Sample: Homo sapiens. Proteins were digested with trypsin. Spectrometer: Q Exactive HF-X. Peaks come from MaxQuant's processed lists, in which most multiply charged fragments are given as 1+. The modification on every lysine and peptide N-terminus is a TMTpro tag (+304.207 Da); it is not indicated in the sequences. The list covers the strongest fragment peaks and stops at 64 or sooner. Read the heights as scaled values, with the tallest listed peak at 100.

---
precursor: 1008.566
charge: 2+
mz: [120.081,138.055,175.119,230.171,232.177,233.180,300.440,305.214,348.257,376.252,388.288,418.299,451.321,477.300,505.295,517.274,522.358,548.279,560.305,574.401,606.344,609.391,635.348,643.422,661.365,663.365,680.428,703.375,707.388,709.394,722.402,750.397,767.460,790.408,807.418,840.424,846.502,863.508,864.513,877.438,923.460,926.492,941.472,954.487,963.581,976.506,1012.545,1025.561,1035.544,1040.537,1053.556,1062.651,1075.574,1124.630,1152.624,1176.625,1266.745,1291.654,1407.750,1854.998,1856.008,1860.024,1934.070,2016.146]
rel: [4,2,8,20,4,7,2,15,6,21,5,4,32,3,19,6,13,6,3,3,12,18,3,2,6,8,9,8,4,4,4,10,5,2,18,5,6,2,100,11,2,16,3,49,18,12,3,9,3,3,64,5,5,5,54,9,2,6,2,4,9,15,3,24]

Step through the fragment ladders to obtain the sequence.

The neutral mass of the precursor (m/z 1008.566, 2+) is 2015.117 Da.

y ions, from the C-terminus, starting at water plus a proton (19.018):
y1 451.321: +432.303 = K(+304.21)
y2 522.358: +71.037 = A
y3 609.391: +87.033 = S
y4 680.428: +71.037 = A
y5 767.460: +87.032 = S
y6 864.513: +97.053 = P
y7 963.581: +99.068 = V
y8 1062.651: +99.070 = V
y10 1266.745: +204.094 = perhaps F + G (order unknown)
What is left from the last y ion to MH+: 749.38 = an unread stretch

Series: b; read from: N-terminus; start: a proton (1.007):
b1 376.252: +375.245 = A with the terminal +304.21
b2 505.295: +129.043 = E
b3 606.344: +101.049 = T
b4 663.365: +57.021 = G
b5 750.397: +87.032 = S
b6 807.418: +57.021 = G
b7 954.487: +147.069 = F
b8 1053.556: +99.069 = V
b9 1152.624: +99.068 = V
b(n) 1407.750: +255.126 = an unread stretch
Subtract the last b ion from the whole peptide (MH+, less water): 590.36 = an unread stretch

AETGSGFVVPSASAK is the matched peptide, and its calculated mass is 2015.118 Da.

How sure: 99%
Ions assigned:
imm(F) 120.081
whole tag 305.214
a1 348.257
b1 376.252
y1 451.321
a2 477.300
b2 505.295
y2 522.358
b3 606.344
y3 609.391
b4 663.365
y4 680.428
a5 722.402
b5 750.397
y5 767.460
b6 807.418
y6-H2O 846.502
y6 864.513
a7 926.492
b7 954.487
y7 963.581
a8 1025.561
b8-H2O 1035.544
b8 1053.556
y8 1062.651
a9 1124.630
b9 1152.624
y10 1266.745
b12 1407.750